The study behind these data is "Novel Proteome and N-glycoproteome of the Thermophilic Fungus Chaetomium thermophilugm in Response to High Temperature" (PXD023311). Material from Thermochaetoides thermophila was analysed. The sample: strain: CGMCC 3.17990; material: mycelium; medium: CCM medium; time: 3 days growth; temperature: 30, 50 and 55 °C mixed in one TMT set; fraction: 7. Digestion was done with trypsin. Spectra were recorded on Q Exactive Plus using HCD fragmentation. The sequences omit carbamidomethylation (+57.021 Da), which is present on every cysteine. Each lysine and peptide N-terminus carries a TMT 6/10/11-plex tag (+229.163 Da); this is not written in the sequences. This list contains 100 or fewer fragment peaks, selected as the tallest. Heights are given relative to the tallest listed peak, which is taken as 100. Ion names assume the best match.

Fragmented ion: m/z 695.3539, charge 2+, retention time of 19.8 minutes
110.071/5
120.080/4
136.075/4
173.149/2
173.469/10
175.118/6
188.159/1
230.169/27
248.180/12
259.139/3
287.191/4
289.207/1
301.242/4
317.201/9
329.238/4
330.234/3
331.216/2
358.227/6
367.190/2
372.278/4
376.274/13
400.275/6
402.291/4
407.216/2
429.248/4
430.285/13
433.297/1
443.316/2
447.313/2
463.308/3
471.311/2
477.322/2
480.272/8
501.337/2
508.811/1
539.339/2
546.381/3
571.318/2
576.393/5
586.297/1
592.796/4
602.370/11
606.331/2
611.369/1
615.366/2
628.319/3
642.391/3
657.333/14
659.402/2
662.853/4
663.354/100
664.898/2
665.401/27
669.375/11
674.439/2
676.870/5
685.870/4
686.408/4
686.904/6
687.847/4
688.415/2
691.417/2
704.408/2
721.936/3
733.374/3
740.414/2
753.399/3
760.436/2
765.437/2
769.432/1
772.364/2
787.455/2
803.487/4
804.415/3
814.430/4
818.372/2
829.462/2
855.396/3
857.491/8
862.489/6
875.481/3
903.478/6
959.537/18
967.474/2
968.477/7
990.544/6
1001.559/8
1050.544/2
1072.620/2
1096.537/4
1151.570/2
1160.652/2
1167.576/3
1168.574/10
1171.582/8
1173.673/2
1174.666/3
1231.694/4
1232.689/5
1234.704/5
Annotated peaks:
y1 +R	175.118
y4 +YFT	586.297
y5 +A	657.333
y6 +D	772.364
b1 +Q	358.227
b2 +L	471.311
b4 +M(+15.99)D	733.374
b5 +A	804.415
b6 +Y	967.474
y2-NH3	259.139
y7-CH4SO	855.396
y8-CH4SO	968.477
b4-CH4SO	669.375
b5-CH4SO	740.414
b6-CH4SO	903.478
b7-CH4SO	1050.544
b7-H2O	1096.537
a1	330.234
a2	443.316
precursor-CH4SO(2+)	663.354
F immonium	120.080
Y immonium	136.075
whole tag	230.169
Plausible peptides:
* QLM(+15.99)DAYFTR	0.90
PTMs: oxidation on M3
Chemical formula: C59[13C]4H97N14[15N]O18S
Calculated mass: 1388.6961 Da
Precursor mass error: -2.1 ppm
Cleavages seen: 7 of 8
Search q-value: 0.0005
Protein: MIF4G domain-containing protein (CTHT_0071550, G0SFP0)
Organism: Chaetomium thermophilum
Residues whose order the peaks leave open: F7-T8